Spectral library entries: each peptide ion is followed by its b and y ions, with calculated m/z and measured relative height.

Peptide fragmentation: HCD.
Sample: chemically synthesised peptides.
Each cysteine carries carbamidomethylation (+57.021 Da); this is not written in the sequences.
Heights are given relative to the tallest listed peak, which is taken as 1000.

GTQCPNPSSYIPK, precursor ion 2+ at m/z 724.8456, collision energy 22
147.113	20 (y1)
159.076	27 (b2)
244.166	765 (y2)
287.135	140 (b3)
357.250	74 (y3)
447.166	474 (b4)
501.766	56 (y9^2)
544.218	17 (b5)
581.782	200 (y10^2)
607.345	33 (y5)
645.811	286 (y11^2)
658.261	86 (b6)
694.377	19 (y6)
696.335	25 (y12^2)
755.314	8 (b7)
791.430	197 (y7)
842.346	14 (b8)
905.473	44 (y8)
929.378	13 (b9)
1002.525	1000 (y9)
1092.442	37 (b10)
1162.556	304 (y10)
1205.526	278 (b11)
1290.615	13 (y11)
1302.578	6 (b12)

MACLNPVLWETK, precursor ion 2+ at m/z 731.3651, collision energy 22
147.113	33 (y1)
203.085	79 (b2)
248.160	87 (y2)
363.116	433 (b3)
377.203	151 (y3)
436.747	5 (y7^2)
476.200	145 (b4)
493.769	5 (y8^2)
563.282	250 (y4)
590.242	263 (b5)
630.326	357 (y10^2)
665.845	88 (y11^2)
676.366	128 (y5)
687.295	14 (b6)
775.435	27 (y6)
786.364	40 (b7)
872.488	1000 (y7)
899.448	76 (b8)
986.531	597 (y8)
1085.527	69 (b9)
1099.615	302 (y9)
1214.570	26 (b10)
1259.645	165 (y10)
1315.617	13 (b11)
1330.682	38 (y11)

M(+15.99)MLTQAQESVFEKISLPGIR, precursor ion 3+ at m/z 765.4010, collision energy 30
175.119	114 (y1)
279.083	937 (b2)
392.167	491 (b3)
442.277	536 (y4)
493.215	118 (b4)
506.811	35 (y9^2)
555.361	130 (y5)
580.345	134 (y10^2)
642.393	547 (y6)
673.396	115 (y12^2)
692.311	77 (b6)
737.917	254 (y13^2)
755.477	435 (y7)
801.946	249 (y14^2)
837.465	562 (y15^2)
883.572	215 (y8)
901.494	494 (y16^2)
949.412	40 (b8)
952.018	1000 (y17^2)
1008.560	836 (y18^2)
1012.615	177 (y9)
1159.683	311 (y10)
1258.752	73 (y11)
1345.784	151 (y12)
1474.826	88 (y13)
1602.885	48 (y14)

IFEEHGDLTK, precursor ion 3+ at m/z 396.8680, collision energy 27
147.113	197 (y1)
248.160	115 (y2)
261.160	36 (b2)
328.656	2 (b5^2)
335.680	181 (y6^2)
361.245	122 (y3)
390.202	2 (b3)
400.201	127 (y7^2)
414.680	6 (b7^2)
464.722	209 (y8^2)
476.271	30 (y4)
521.746	2 (b9^2)
533.293	258 (y5)
538.256	1000 (y9^2)
670.352	195 (y6)
799.394	161 (y7)
828.352	68 (b7)
928.437	49 (y8)
941.436	6 (b8)

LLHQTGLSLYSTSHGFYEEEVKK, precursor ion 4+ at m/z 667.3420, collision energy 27
147.113	63 (y1)
227.175	39 (b2)
275.208	61 (y2)
316.684	25 (y5^2)
325.685	34 (b6^2)
364.234	62 (b3)
374.276	40 (y3)
382.227	37 (b7^2)
425.743	126 (b8^2)
462.737	18 (y7^2)
482.285	68 (b9^2)
492.293	42 (b4)
503.319	30 (y4)
514.247	32 (y13^3)
536.271	7 (y8^2)
563.816	9 (b10^2)
564.782	22 (y9^2)
568.602	217 (y14^3)
593.341	35 (b5)
606.297	83 (y15^3)
632.361	70 (y5)
633.312	77 (y10^2)
635.307	76 (y16^3)
650.362	209 (b6)
676.828	64 (y11^2)
727.352	156 (y12^2)
761.404	39 (y6)
763.446	192 (b7)
770.868	752 (y13^2)
798.412	13 (b15^2)
814.064	34 (y21^3)
850.478	262 (b8)
852.399	1000 (y14^2)
871.947	16 (b16^2)
908.941	171 (y15^2)
924.467	29 (y7)
952.457	183 (y16^2)
963.562	90 (b9)
1128.557	45 (y9)

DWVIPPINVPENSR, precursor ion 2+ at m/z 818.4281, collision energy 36
175.119	304 (y1)
302.114	890 (b2)
401.182	229 (b3)
561.799	311 (y10^2)
602.289	137 (y5)
815.401	165 (y7)
928.485	96 (y8)
1025.537	160 (y9)
1122.590	1000 (y10)

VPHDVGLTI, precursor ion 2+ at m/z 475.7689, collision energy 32
132.102	712 (y1)
197.128	71 (b2)
233.150	1000 (y2)
334.187	87 (b3)
449.214	325 (b4)
548.283	148 (b5)
605.304	504 (b6)
617.350	25 (y6)
718.388	593 (b7)
819.436	155 (b8)
851.462	20 (y8)

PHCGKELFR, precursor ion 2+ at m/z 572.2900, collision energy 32
175.119	163 (y1)
235.119	734 (b2)
322.187	23 (y2)
395.150	65 (b3)
435.271	51 (y3)
455.234	109 (y7^2)
485.234	14 (b8^2)
523.764	1000 (y8^2)
564.314	57 (y4)
692.409	44 (y5)
749.430	321 (y6)
822.393	15 (b7)
909.461	934 (y7)
969.461	19 (b8)
1046.520	71 (y8)

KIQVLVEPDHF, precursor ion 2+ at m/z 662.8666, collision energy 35
166.086	69 (y1)
242.186	125 (b2)
303.145	675 (y2)
370.245	147 (b3)
418.172	106 (y3)
469.313	129 (b4)
515.225	1000 (y4)
580.327	80 (b10^2)
582.397	125 (b5)
644.267	196 (y5)
681.466	118 (b6)
743.336	187 (y6)
810.508	133 (b7)
856.420	270 (y7)
907.561	11 (b8)
955.488	184 (y8)
1022.588	113 (b9)
1083.547	112 (y9)
1196.631	70 (y10)

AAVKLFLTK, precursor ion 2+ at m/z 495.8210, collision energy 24
143.081	225 (b2)
147.113	402 (y1)
242.150	161 (b3)
248.160	342 (y2)
361.245	91 (y3)
370.245	60 (b4)
372.244	9 (b7^2)
375.250	161 (y6^2)
422.768	24 (b8^2)
424.784	1000 (y7^2)
460.302	477 (y8^2)
483.329	153 (b5)
508.313	243 (y4)
621.397	507 (y5)
630.397	110 (b6)
743.481	241 (b7)
749.492	516 (y6)
844.529	209 (b8)
848.560	284 (y7)
919.598	20 (y8)

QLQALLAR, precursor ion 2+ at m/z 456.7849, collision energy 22
175.119	103 (y1)
236.666	8 (y4^2)
242.150	316 (b2)
246.156	438 (y2)
336.214	162 (y6^2)
359.240	919 (y3)
370.208	82 (b3)
392.756	33 (y7^2)
441.246	21 (b4)
472.324	623 (y4)
543.361	995 (y5)
554.330	20 (b5)
671.420	1000 (y6)
784.504	68 (y7)

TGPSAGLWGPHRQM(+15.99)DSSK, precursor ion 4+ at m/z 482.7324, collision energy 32
147.113	835 (y1)
159.076	474 (b2)
234.145	90 (y2)
256.129	123 (b3)
321.177	189 (y3)
367.842	128 (y9^3)
386.849	113 (y10^3)
434.203	71 (y7^2)
448.875	172 (y11^3)
486.570	80 (y12^3)
505.577	106 (y13^3)
529.256	268 (y14^3)
551.259	423 (y9^2)
558.267	279 (y15^3)
579.770	845 (y10^2)
584.304	91 (b7)
590.618	337 (y16^3)
672.809	1000 (y11^2)
729.351	224 (y12^2)
757.862	676 (y13^2)
793.381	337 (y14^2)
836.897	439 (y15^2)